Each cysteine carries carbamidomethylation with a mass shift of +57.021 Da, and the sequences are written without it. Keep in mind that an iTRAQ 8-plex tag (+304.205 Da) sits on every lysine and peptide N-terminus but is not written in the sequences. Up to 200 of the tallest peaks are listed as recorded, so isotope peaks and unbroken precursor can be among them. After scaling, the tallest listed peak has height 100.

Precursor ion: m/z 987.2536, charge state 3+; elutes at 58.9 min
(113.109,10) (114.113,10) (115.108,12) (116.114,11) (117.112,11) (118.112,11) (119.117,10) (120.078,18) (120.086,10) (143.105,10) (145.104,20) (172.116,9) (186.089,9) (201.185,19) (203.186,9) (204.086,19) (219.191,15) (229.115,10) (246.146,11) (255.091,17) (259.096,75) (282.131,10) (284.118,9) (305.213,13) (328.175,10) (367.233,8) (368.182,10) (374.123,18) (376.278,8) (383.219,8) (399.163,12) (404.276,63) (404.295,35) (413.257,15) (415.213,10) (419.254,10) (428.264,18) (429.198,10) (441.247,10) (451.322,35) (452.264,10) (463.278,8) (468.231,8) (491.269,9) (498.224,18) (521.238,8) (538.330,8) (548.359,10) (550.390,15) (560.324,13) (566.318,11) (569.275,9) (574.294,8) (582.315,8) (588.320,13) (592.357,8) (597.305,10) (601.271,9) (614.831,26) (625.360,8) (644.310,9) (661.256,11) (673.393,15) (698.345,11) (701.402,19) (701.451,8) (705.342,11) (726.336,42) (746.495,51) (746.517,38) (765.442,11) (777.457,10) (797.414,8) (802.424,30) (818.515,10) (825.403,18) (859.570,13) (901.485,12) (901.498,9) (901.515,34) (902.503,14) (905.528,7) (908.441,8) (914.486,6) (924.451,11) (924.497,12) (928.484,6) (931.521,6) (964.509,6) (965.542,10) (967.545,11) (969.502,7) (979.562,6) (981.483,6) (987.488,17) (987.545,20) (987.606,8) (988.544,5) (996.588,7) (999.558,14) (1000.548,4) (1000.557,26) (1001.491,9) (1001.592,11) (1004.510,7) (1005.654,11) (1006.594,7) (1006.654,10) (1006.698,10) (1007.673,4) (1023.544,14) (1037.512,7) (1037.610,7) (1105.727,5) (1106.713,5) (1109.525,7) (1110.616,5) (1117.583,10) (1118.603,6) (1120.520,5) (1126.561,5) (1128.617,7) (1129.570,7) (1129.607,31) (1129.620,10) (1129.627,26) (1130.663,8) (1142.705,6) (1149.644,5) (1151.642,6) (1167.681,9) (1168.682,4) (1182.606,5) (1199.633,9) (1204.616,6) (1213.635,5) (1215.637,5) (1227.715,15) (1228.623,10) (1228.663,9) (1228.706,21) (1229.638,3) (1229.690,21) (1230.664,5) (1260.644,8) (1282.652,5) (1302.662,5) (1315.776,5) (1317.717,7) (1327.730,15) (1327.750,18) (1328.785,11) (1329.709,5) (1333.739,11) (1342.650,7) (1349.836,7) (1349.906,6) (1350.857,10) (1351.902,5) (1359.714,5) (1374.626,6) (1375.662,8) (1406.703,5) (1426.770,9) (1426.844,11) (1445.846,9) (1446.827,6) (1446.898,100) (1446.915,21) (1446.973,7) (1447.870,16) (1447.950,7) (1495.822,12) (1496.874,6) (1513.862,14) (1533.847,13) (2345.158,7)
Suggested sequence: VPGEDVVEVVVSPPFVFLPVVK (prob. 0.99)
Mods: only the fixed ones; Error: +3.2 ppm; Bonds covered: 13 of 21; Residues whose order the peaks leave open: P2-D5, V11-S12, P14-F15, V16-L18, P19-V20
Peaks accounted for:
113.109 reporter
114.113 reporter
115.108 reporter
116.114 reporter
117.112 reporter
118.112 reporter
119.117 reporter
305.213 cleaved tag
404.276 b1+
451.322 y1+
491.269 internal PFVF
498.224 internal PGEDV
550.390 y2+
588.320 internal PPFVF
701.402 internal PPFVFL
746.517 y4+
802.424 b5+
901.498 b6+
1000.557 b7+
1105.727 y7+
1129.607 b8+
1228.663 b9+
1327.750 b10+
1349.836 y9+
1446.898 y10+
1495.822 b12-H2O+
1513.862 b12+

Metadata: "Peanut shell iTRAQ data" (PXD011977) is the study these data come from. The sample was sourced from Arachis hypogaea. Digest: trypsin. Instrument for these spectra: TripleTOF 5600.